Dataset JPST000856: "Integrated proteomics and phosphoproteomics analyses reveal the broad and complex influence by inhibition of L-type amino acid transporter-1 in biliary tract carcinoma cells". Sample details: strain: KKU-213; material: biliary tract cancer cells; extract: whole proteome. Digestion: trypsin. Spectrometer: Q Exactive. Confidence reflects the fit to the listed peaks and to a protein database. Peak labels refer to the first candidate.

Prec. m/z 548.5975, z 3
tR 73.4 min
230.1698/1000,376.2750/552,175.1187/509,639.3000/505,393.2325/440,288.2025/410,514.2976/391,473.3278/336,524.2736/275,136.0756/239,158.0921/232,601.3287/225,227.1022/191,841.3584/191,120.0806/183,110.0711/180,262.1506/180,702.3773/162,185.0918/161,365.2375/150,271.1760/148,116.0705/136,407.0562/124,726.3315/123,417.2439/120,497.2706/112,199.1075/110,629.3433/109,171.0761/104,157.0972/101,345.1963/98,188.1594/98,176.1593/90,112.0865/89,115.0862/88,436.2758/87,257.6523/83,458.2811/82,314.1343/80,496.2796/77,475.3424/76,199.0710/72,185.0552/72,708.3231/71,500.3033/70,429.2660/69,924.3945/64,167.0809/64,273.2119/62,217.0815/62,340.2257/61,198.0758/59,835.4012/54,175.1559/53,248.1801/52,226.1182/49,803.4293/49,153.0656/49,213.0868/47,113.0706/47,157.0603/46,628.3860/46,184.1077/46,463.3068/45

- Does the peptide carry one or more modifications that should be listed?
  Yes. To report: a TMT 6/10/11-plex tag on the N-terminus and deamidation on N3.

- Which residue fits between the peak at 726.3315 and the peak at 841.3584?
  The step is 115.0269; aspartate (D) has residue mass 115.0269 and matches it.

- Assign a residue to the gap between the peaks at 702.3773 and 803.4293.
  Taking the difference yields 101.0520, in agreement with threonine (T), residue mass 101.0477.

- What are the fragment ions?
  * 112.0865 = imm. R-17
* 136.0756 = imm. Y
* 157.0972 = SP-28 internal
* 158.0921 = y1-17
* 167.0809 = SP-18 internal
* 175.1187 = y1
* 185.0918 = SP internal
* 199.0710 = DT-18 internal
* 199.1075 = PE-28 internal
* 217.0815 = DT internal
* 227.1022 = PE internal
* 230.1698 = tag ion
* 257.6523 = y4^2
* 271.1760 = y2-17
* 288.2025 = y2
* 314.1343 = SPE internal
* 365.2375 = a1
* 393.2325 = b1
* 417.2439 = y3
* 496.2796 = a2
* 497.2706 = y4-17
* 514.2976 = y4
* 524.2736 = b2
* 601.3287 = y5
* 639.3000 = b3
* 702.3773 = y6
* 708.3231 = b4-18
* 726.3315 = b4
* 803.4293 = y7
* 841.3584 = b5
* 924.3945 = b6-18

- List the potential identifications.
  [+229.1629]-YMN[+0.9840]SDTTSPELR
ID confidence: firm, 99%
Other candidates: none

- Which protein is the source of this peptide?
  Paired amphipathic helix protein Sin3a (SIN3A, Q96ST3), residues 1105 to 1116.

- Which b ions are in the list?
  b1, b2, b3, b4 and b5.

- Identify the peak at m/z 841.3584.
  For m/z 841.3584, the assignment is b5: the first 5 residues (YMNSD), charge 1+.